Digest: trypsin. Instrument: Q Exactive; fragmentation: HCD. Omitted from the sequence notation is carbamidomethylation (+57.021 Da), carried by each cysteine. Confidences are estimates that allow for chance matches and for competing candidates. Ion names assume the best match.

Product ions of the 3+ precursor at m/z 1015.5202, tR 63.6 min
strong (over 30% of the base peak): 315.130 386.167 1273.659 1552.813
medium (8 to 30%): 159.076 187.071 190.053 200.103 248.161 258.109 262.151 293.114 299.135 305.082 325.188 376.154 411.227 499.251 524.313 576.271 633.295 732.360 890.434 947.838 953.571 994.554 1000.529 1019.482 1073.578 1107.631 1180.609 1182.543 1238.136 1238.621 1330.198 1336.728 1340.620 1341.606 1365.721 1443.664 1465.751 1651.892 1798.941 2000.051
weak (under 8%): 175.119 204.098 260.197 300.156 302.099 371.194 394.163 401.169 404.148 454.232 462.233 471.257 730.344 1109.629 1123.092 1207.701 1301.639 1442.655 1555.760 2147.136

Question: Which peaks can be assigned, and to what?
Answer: 248.161: y2, 411.227: y3, 524.313: y4, 1207.701: y10, 1336.728: y11, 1465.751: y12, 1552.813: y13, 1651.892: y14, 1798.941: y15, 1073.578: y18++, 1123.092: y19++, 1180.609: y20++, 1238.136: y21++, 1273.659: y22++, 1330.198: y23++, 1365.721: y24++, 187.071: b2, 315.130: b3, 386.167: b4, 499.251: b5, 159.076: a2, 471.257: a5, 200.103: internal AQ, 300.156: internal IAD, 302.099: internal ADD, 371.194: internal AIAD, 401.169: internal ADDV

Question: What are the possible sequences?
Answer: DAQAIADDVFSLFVSEEVDKVELLYTK, confident

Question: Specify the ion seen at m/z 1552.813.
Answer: The signal at m/z 1552.813 corresponds to y13, namely the last 13 residues (SEEVDKVELLYTK), charge 1+.

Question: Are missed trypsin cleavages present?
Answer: 1: after K20.

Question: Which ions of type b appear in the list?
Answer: b2, b3, b4 and b5.

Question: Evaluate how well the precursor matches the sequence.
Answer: Against the calculated m/z of 1015.5165, the error is +3.6 ppm.